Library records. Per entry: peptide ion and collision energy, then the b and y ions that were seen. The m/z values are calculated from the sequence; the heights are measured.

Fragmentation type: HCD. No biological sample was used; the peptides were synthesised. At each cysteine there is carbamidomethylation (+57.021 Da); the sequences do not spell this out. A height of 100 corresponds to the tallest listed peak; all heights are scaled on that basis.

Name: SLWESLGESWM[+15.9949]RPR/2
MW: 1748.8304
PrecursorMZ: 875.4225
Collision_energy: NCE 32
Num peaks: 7
175.119 33 y_1+
201.123 67 b_2+
272.172 100 y_2+
387.203 100 b_3+
516.245 67 b_4+
617.803 100 y_10++
775.364 33 y_12++

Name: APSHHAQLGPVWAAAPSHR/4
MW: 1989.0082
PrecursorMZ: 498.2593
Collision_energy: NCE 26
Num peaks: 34
169.097 4 b_2+
175.119 6 y_1+
248.635 29 y_4++
284.154 9 y_5++
319.672 5 y_6++
355.191 4 y_7++
399.210 6 y_3+
421.717 2 b_8++
427.888 12 b_12+++
448.230 4 y_8++
450.228 9 b_9++
451.567 14 b_13+++
475.246 4 b_14+++
496.263 100 y_4+
497.764 27 y_9++
498.754 65 b_10++
498.925 17 b_15+++
533.283 1 y_15+++
548.288 53 b_11++
567.300 24 y_5+
574.802 1 y_11++
607.980 3 y_17+++
631.344 3 y_12++
638.337 34 y_6+
640.331 4 y_18+++
641.328 52 b_12++
676.847 53 b_13++
709.374 14 y_7+
712.365 19 b_14++
747.884 4 b_15++
842.427 2 b_8+
895.453 2 y_8+
899.448 4 b_9+
1095.569 5 b_11+

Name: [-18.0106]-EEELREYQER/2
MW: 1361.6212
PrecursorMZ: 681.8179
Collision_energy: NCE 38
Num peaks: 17
175.119 100 y_1+
241.082 45 b_2+
304.162 16 y_2+
320.158 1 b_5++
370.124 36 b_3+
432.220 24 y_3+
440.717 7 y_6++
483.209 7 b_4+
497.259 56 y_7++
561.781 15 y_8++
595.283 45 y_4+
639.310 20 b_5+
724.326 53 y_5+
768.352 24 b_6+
931.416 17 b_7+
1059.474 14 b_8+
1188.517 11 b_9+

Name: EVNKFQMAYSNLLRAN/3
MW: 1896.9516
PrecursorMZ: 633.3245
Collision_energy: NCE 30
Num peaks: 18
133.061 43 y_1+
204.098 7 y_2+
229.118 17 b_2+
360.199 38 y_3+
373.695 5 b_6++
439.215 10 b_7++
473.283 99 y_4+
556.266 7 b_9++
586.367 40 y_5+
700.410 67 y_6+
746.383 29 b_6+
787.442 100 y_7+
835.428 24 y_14++
877.424 16 b_7+
948.461 24 b_8+
950.505 62 y_8+
1021.543 21 y_9+
1152.583 8 y_10+

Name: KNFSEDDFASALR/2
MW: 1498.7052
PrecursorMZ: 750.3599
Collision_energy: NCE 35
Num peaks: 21
175.119 55 y_1+
243.145 28 b_2+
288.203 10 y_2+
359.240 11 y_3+
390.214 15 b_3+
446.272 23 y_4+
477.246 4 b_4+
517.309 25 y_5+
571.243 3 b_10++
606.288 3 b_5+
664.378 100 y_6+
721.315 6 b_6+
779.405 62 y_7+
836.342 6 b_7+
894.432 51 y_8+
983.411 1 b_8+
1023.474 41 y_9+
1110.506 92 y_10+
1212.517 1 b_11+
1257.575 75 y_11+
1371.618 51 y_12+

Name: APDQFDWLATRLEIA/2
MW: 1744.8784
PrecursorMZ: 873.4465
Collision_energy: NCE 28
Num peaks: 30
169.097 11 b_2+
203.139 16 y_2+
284.124 16 b_3+
332.182 3 y_3+
412.183 29 b_4+
445.266 3 y_4+
559.251 19 b_5+
601.367 17 y_5+
651.317 14 b_11++
674.278 27 b_6+
702.414 27 y_6+
707.859 15 b_12++
731.888 1 y_12++
772.381 100 b_13++
773.452 60 y_7+
828.923 56 b_14++
837.928 28 y_14++
860.357 10 b_7+
886.536 37 y_8+
973.441 12 b_8+
1044.479 4 b_9+
1072.615 29 y_9+
1145.526 2 b_10+
1187.642 31 y_10+
1301.627 4 b_11+
1334.710 21 y_11+
1414.711 4 b_12+
1462.769 5 y_12+
1543.754 7 b_13+
1577.796 10 y_13+

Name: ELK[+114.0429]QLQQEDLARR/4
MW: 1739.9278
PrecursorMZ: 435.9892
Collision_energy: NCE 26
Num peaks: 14
175.119 3 y_1+
243.134 2 b_2+
258.174 11 y_4++
315.688 5 y_5++
339.181 2 y_8+++
376.876 4 y_9+++
380.209 19 y_6++
444.238 100 y_7++
508.268 70 y_8++
515.341 3 y_4+
537.969 3 y_12+++
564.810 35 y_9++
613.330 3 b_4+
628.839 5 y_10++

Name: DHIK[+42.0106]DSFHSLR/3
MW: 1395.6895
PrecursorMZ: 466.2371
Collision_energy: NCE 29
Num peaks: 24
175.119 20 y_1+
253.093 100 b_2+
256.651 61 y_4++
288.203 9 y_2+
326.158 1 b_5++
330.185 5 y_5++
366.177 21 b_3+
369.674 4 b_6++
373.701 35 y_6++
375.235 76 y_3+
431.214 11 y_7++
511.738 6 b_8++
512.294 55 y_4+
516.267 62 y_8++
536.283 11 b_4+
572.809 57 y_9++
641.339 2 y_10++
651.310 19 b_5+
659.362 10 y_5+
738.342 12 b_6+
746.394 15 y_6+
861.421 33 y_7+
885.410 6 b_7+
1031.527 7 y_8+

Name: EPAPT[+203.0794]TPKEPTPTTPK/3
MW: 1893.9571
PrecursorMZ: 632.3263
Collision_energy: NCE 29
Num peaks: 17
147.113 4 y_1+
227.103 4 b_2+
244.166 100 y_2+
272.160 5 y_5++
298.140 2 b_3+
345.213 16 y_3+
371.211 8 y_7++
543.314 38 y_5+
548.306 14 y_10++
598.830 13 y_11++
741.414 35 y_7+
799.420 9 y_13++
834.938 5 y_14++
870.457 8 y_8+
998.552 2 y_9+
1095.604 57 y_10+
1196.652 9 y_11+

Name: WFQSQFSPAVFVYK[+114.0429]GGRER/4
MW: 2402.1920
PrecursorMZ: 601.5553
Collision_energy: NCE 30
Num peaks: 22
175.119 2 y_1+
304.162 1 y_2+
334.155 3 b_2+
408.725 1 y_6++
462.214 3 b_3+
490.257 7 y_7++
498.272 17 y_12+++
527.283 1 y_13+++
539.791 9 y_8++
549.246 3 b_4+
613.325 30 y_9++
662.860 25 y_10++
677.304 9 b_5+
698.378 20 y_11++
746.905 100 y_12++
790.421 15 y_13++
824.373 3 b_6+
863.955 8 y_14++
911.405 2 b_7+
927.984 1 y_15++
971.500 2 y_16++
1079.495 1 b_9+